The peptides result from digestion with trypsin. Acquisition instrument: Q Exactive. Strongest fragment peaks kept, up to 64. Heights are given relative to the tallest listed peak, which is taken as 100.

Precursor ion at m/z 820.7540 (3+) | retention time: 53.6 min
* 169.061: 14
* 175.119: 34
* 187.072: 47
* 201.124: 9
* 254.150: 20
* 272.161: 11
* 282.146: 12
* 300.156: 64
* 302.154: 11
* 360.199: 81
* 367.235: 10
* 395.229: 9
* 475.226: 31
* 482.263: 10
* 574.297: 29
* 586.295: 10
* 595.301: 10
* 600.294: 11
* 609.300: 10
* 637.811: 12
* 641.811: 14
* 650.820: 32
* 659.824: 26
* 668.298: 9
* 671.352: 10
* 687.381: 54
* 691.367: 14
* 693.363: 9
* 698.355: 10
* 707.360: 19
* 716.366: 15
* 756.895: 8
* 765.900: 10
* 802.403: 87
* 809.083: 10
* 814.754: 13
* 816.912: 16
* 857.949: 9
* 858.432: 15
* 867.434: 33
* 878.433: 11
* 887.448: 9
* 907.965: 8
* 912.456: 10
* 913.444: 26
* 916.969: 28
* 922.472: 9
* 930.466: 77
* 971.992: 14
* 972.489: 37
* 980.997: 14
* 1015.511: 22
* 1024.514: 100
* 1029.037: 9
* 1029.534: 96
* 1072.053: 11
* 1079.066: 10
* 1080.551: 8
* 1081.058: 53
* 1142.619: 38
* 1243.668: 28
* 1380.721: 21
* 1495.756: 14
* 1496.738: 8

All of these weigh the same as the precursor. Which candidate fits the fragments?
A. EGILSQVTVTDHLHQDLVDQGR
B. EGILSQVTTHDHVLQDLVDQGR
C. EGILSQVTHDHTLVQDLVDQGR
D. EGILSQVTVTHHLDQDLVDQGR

C, namely EGILSQVTHDHTLVQDLVDQGR. Matched b and y ion counts: 17 for A, 19 for B, 25 for C and 17 for D.

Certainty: confident
Peak assignments:
ion	m/z
b2-H2O	169.061
y1	175.119
b2	187.072
int LS	201.124
a3	272.161
b3-H2O	282.146
b3	300.156
y3	360.199
b4-H2O	395.229
y4	475.226
b5-H2O	482.263
y5	574.297
b11-H2O++	600.294
b11++	609.300
b12-H2O++	650.820
b12++	659.824
y6	687.381
b13-H2O++	707.360
b13++	716.366
b14-H2O++	756.895
b14++	765.900
y7	802.403
p-H2O+++	814.754
y14++	816.912
y15-H2O++	858.432
y15++	867.434
b16-H2O++	878.433
b16++	887.448
y16-H2O++	907.965
y8-H2O	912.456
y8-NH3	913.444
y16++	916.969
y8	930.466
y17-H2O++	971.992
y17-NH3++	972.489
y17++	980.997
y18-H2O++	1015.511
y18++	1024.514
y9	1029.534
y19-H2O++	1072.053
y19++	1081.058
y10	1142.619
y11	1243.668
y12	1380.721
y13	1495.756